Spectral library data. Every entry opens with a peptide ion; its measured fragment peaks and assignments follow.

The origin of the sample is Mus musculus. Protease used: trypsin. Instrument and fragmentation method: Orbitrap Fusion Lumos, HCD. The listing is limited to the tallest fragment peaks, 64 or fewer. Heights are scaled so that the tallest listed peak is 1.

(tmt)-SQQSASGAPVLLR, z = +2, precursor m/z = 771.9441
* 158.092 = 0.05 (y(1)-NH3)
* 169.134 = 0.10 (int PV-CO)
* 173.150 = 0.04
* 175.119 = 0.41 (y(1))
* 178.199 = 0.11
* 178.206 = 0.10
* 186.153 = 0.04
* 197.128 = 0.12 (int PV)
* 199.180 = 0.05
* 230.170 = 0.40 (cleaved tag)
* 271.177 = 0.09 (y(2)-NH3)
* 288.203 = 0.05 (y(2))
* 289.207 = 0.11 (a(1))
* 310.213 = 0.13 (int PVL)
* 317.202 = 0.25 (b(1))
* 357.193 = 0.08
* 384.261 = 0.09 (y(3)-NH3)
* 401.287 = 0.06 (y(3))
* 417.266 = 0.09 (a(2))
* 429.220 = 0.17
* 438.225 = 0.06
* 445.261 = 0.20 (b(2))
* 462.288 = 0.06
* 473.743 = 0.09
* 522.270 = 0.07
* 545.325 = 0.12 (a(3))
* 573.320 = 0.22 (b(3))
* 580.382 = 0.13 (y(5)-NH3)
* 597.409 = 0.17 (y(5))
* 632.357 = 0.06 (a(4))
* 642.342 = 0.04 (b(4)-H2O)
* 660.352 = 0.18 (b(4))
* 668.446 = 0.05 (y(6))
* 703.393 = 0.06 (a(5))
* 725.467 = 0.12 (y(7))
* 731.389 = 0.18 (b(5))
* 756.939 = 0.06
* 762.939 = 0.17 (p-H2O++)
* 763.431 = 0.20 (p-NH3++)
* 812.499 = 0.21 (y(8))
* 818.420 = 0.13 (b(6))
* 857.430 = 0.06 (b(7)-H2O)
* 875.442 = 0.40 (b(7))
* 883.536 = 0.20 (y(9))
* 918.484 = 0.21 (a(8))
* 928.468 = 0.06 (b(8)-H2O)
* 929.453 = 0.05 (b(8)-NH3)
* 946.479 = 1.00 (b(8))
* 970.568 = 0.43 (y(10))
* 1043.531 = 0.05 (b(9))
* 1080.615 = 0.04 (y(11)-H2O)
* 1081.599 = 0.08 (y(11)-NH3)
* 1098.626 = 0.30 (y(11))
* 1114.605 = 0.10 (a(10))
* 1142.600 = 0.32 (b(10))
* 1209.660 = 0.09 (y(12)-NH3)
* 1226.684 = 0.27 (y(12))
* 1255.684 = 0.15 (b(11))
* 1313.717 = 0.37
* 1367.734 = 0.09
* 1370.741 = 0.13
* 1384.753 = 0.54
* 1387.763 = 0.77
* 1388.760 = 0.79
Confidence: 99%

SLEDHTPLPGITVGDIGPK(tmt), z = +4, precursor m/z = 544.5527
* 143.118 = 0.04
* 155.081 = 0.20 (int PG)
* 173.128 = 0.46 (a(2))
* 178.203 = 0.21
* 201.123 = 0.20 (b(2))
* 215.139 = 0.04 (int IT)
* 230.170 = 0.17 (cleaved tag)
* 237.168 = 0.60 (y(2)++)
* 239.114 = 0.04 (int HT)
* 240.171 = 0.08
* 254.150 = 0.04
* 265.679 = 0.08 (y(3)++)
* 268.166 = 0.11 (int LPG)
* 272.124 = 0.05 (int VGD)
* 351.203 = 0.28
* 354.141 = 0.04 (int DHT)
* 369.213 = 0.10 (int PGIT)
* 373.172 = 0.06 (int TVGD)
* 375.272 = 0.04
* 376.276 = 1.00 (y(1))
* 450.272 = 0.05
* 465.173 = 0.05
* 468.281 = 0.03 (int PGITV)
* 473.329 = 0.96 (y(2))
* 483.183 = 0.08 (int EDHT)
* 489.359 = 0.05
* 512.339 = 0.04 (y(3)-H2O)
* 516.262 = 0.32
* 524.260 = 0.06 (b(10)++)
* 530.350 = 0.81 (y(3))
* 552.242 = 0.04
* 554.257 = 0.10 (a(5))
* 582.252 = 0.13 (b(5))
* 615.330 = 0.20
* 622.319 = 0.08 (b(12)-H2O++)
* 630.329 = 0.04
* 638.277 = 0.03
* 639.275 = 0.09
* 640.330 = 0.23
* 643.434 = 0.13 (y(4))
* 655.304 = 0.08 (a(6))
* 665.289 = 0.13 (b(6)-H2O)
* 683.299 = 0.48 (b(6))
* 691.321 = 0.07
* 728.414 = 0.18
* 736.325 = 0.11
* 743.414 = 0.05
* 747.382 = 0.05
* 758.461 = 0.04 (y(5))
* 762.340 = 0.07 (b(7)-H2O)
* 780.352 = 0.05 (b(7))
* 804.403 = 0.10
* 815.482 = 0.18 (y(6))
* 827.482 = 0.05
* 865.440 = 0.08 (a(8))
* 875.424 = 0.13 (b(8)-H2O)
* 893.436 = 0.52 (b(8))
* 903.469 = 0.05
* 914.551 = 0.04 (y(7))
* 1029.500 = 0.05 (b(10)-H2O)
* 1047.509 = 0.24 (b(10))
* 1132.598 = 0.04 (a(11))
* 1160.592 = 0.08 (b(11))
* 1243.631 = 0.07 (b(12)-H2O)
Confidence: 99%

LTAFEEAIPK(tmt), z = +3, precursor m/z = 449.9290
* 120.081 = 0.11 (immonium F)
* 142.123 = 0.01
* 145.097 = 0.01 (int TA-CO)
* 173.092 = 0.03 (int TA)
* 178.202 = 0.03
* 187.144 = 0.02 (a(2))
* 191.118 = 0.06 (int AF-CO)
* 197.129 = 0.07 (b(2)-H2O)
* 201.087 = 0.03 (int EA)
* 215.139 = 0.02 (b(2))
* 219.113 = 0.05 (int AF)
* 223.144 = 0.01
* 230.170 = 0.15 (cleaved tag)
* 237.168 = 0.21 (y(2)++)
* 241.082 = 0.03 (int EE-H2O)
* 241.155 = 0.01
* 249.124 = 0.04 (int FE-CO)
* 259.093 = 0.05 (int EE)
* 268.166 = 0.09 (b(3)-H2O)
* 275.139 = 0.01
* 277.119 = 0.09 (int FE)
* 284.125 = 0.02
* 286.176 = 0.02 (b(3))
* 294.182 = 0.01
* 301.165 = 0.01
* 302.150 = 0.01 (int TAF-H2O)
* 312.120 = 0.04 (int EEA-H2O)
* 315.203 = 0.01
* 319.210 = 0.01
* 320.161 = 0.03 (int TAF)
* 330.130 = 0.06 (int EEA)
* 348.156 = 0.03 (int AFE)
* 352.187 = 0.01
* 355.162 = 0.01
* 376.276 = 0.48 (y(1))
* 379.198 = 0.02
* 386.261 = 0.01
* 388.151 = 0.01 (int FEE-H2O)
* 397.209 = 0.02
* 405.250 = 0.02 (a(4))
* 406.161 = 0.06 (int FEE)
* 413.167 = 0.01
* 431.193 = 0.02
* 432.177 = 0.02
* 433.245 = 0.01 (b(4))
* 459.188 = 0.01
* 472.327 = 0.01
* 473.329 = 1.00 (y(2))
* 477.198 = 0.04 (int AFEE)
* 544.277 = 0.01 (b(5)-H2O)
* 560.235 = 0.02
* 562.287 = 0.02 (b(5))
* 578.246 = 0.01
* 631.273 = 0.01
* 673.320 = 0.01 (b(6)-H2O)
Confidence: 99%

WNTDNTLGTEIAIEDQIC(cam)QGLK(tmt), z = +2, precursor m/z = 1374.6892
* 159.091 = 0.18 (immonium W)
* 178.200 = 0.24
* 178.207 = 0.07
* 198.087 = 0.07 (int NT-H2O)
* 214.097 = 0.10
* 216.098 = 0.19 (int NT)
* 230.170 = 0.33 (cleaved tag)
* 244.093 = 0.05 (int DQ)
* 284.103 = 0.20 (b(2)-NH3)
* 301.129 = 0.16 (b(2))
* 313.114 = 0.14 (int NTD-H2O)
* 331.125 = 0.18 (int NTD)
* 346.118 = 0.05 (int C(cam)QG)
* 355.125 = 0.07 (int EDQ-H2O)
* 373.135 = 0.05 (int EDQ)
* 376.276 = 0.77 (y(1))
* 383.193 = 0.05
* 385.152 = 0.06 (b(3)-NH3)
* 401.203 = 0.05 (int LGTE)
* 402.178 = 0.08 (b(3))
* 414.162 = 0.14
* 426.199 = 0.06
* 432.172 = 0.09 (int TDNT)
* 472.239 = 0.05
* 482.167 = 0.05
* 489.360 = 0.26 (y(2))
* 500.178 = 0.10 (b(4)-NH3)
* 511.178 = 0.07
* 517.204 = 0.08 (b(4))
* 528.204 = 0.07
* 529.189 = 0.06
* 546.215 = 0.07
* 546.381 = 0.73 (y(3))
* 557.256 = 0.06
* 614.221 = 0.08 (b(5)-NH3)
* 624.264 = 0.07
* 657.414 = 0.12 (y(4)-NH3)
* 669.264 = 0.05
* 674.440 = 0.37 (y(4))
* 697.258 = 0.15
* 714.286 = 0.06 (b(6)-H2O)
* 715.270 = 0.10 (b(6)-NH3)
* 782.345 = 0.07
* 783.335 = 0.06
* 810.342 = 0.06
* 817.447 = 0.08 (y(5)-NH3)
* 828.353 = 0.07 (b(7)-NH3)
* 834.471 = 1.00 (y(5))
* 947.555 = 0.34 (y(6))
* 1058.587 = 0.21 (y(7)-NH3)
* 1075.613 = 0.42 (y(7))
* 1190.640 = 0.32 (y(8))
* 1301.672 = 0.07 (y(9)-H2O)
* 1302.666 = 0.10 (y(9)-NH3)
* 1319.683 = 0.49 (y(9))
* 1432.767 = 0.28 (y(10))
* 1486.788 = 0.06 (y(11)-NH3)
* 1503.804 = 0.36 (y(11))
* 1504.807 = 0.41 (y(11) M+1)
* 1616.885 = 0.11 (y(12))
* 1745.928 = 0.06 (y(13))
* 1746.931 = 0.09 (y(13) M+1)
* 1903.996 = 0.11 (y(15))
* 1905.001 = 0.17 (y(15) M+1)
Confidence: 99%

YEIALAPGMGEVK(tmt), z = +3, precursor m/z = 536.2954
* 120.081 = 0.03
* 136.076 = 0.32 (immonium Y)
* 141.066 = 0.04
* 155.082 = 0.17 (int PG)
* 157.134 = 0.06 (int IA-CO)
* 159.077 = 0.04 (int GE-CO)
* 159.092 = 0.04
* 172.108 = 0.03
* 173.129 = 0.11
* 178.199 = 0.03
* 178.205 = 0.05
* 183.113 = 0.05
* 185.129 = 0.13 (int IA)
* 186.087 = 0.03
* 187.071 = 0.08 (int GE)
* 189.069 = 0.03 (int GM)
* 201.124 = 0.06
* 202.087 = 0.03
* 207.113 = 0.04
* 226.119 = 0.04 (int APG)
* 230.170 = 0.15 (cleaved tag)
* 235.108 = 0.05
* 241.082 = 0.08
* 256.166 = 0.05 (int ALA)
* 265.119 = 0.23 (a(2))
* 286.122 = 0.06 (int PGM)
* 293.114 = 0.36 (b(2))
* 296.161 = 0.03 (int EIA-H2O)
* 298.213 = 0.06 (int IAL)
* 314.171 = 0.07 (int EIA)
* 318.112 = 0.03 (int MGE)
* 343.144 = 0.05 (int PGMG)
* 348.192 = 0.05
* 361.176 = 0.03
* 364.151 = 0.09
* 376.276 = 1.00 (y(1))
* 385.209 = 0.03
* 406.198 = 0.15 (b(3))
* 432.213 = 0.06
* 435.188 = 0.04
* 444.192 = 0.06
* 447.188 = 0.04
* 449.240 = 0.03 (a(4))
* 472.187 = 0.09 (int PGMGE)
* 473.766 = 0.10 (y(7)++)
* 475.345 = 0.73 (y(2))
* 477.235 = 0.16 (b(4))
* 503.250 = 0.04
* 520.277 = 0.04
* 545.298 = 0.03
* 548.272 = 0.09
* 562.324 = 0.03 (a(5))
* 572.283 = 0.03
* 586.376 = 0.04 (y(3)-H2O)
* 590.319 = 0.03 (b(5))
* 604.387 = 0.15 (y(3))
* 616.335 = 0.03
* 643.398 = 0.06 (y(4)-H2O)
* 661.359 = 0.05 (b(6))
* 661.409 = 0.64 (y(4))
* 792.449 = 0.11 (y(5))
* 849.470 = 0.27 (y(6))
* 928.512 = 0.03 (y(7)-H2O)
* 946.523 = 0.10 (y(7))
Confidence: 99%